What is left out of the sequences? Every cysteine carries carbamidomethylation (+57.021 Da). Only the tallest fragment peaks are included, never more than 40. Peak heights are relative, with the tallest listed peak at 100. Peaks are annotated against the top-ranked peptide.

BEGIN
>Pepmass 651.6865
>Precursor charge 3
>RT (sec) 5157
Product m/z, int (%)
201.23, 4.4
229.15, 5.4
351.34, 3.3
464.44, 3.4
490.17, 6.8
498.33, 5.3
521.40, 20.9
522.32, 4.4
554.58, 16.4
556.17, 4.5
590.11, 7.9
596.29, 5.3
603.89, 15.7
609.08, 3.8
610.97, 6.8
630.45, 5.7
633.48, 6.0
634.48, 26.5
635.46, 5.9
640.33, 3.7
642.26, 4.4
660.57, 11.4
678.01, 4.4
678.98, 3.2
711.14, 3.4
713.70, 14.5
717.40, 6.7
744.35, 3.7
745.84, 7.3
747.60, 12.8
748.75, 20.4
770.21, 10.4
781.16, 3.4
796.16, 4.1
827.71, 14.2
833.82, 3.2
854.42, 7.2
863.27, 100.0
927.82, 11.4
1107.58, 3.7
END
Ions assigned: none made
Matches: unknown

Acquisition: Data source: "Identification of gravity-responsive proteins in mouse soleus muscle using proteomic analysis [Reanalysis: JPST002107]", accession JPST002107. The sample material stems from Mus musculus. The protein sample was treated with trypsin for digestion. MS/MS on LTQ Orbitrap Elite, fragmentation by CID. MS2 resolution: low (0.5 m/z tolerance).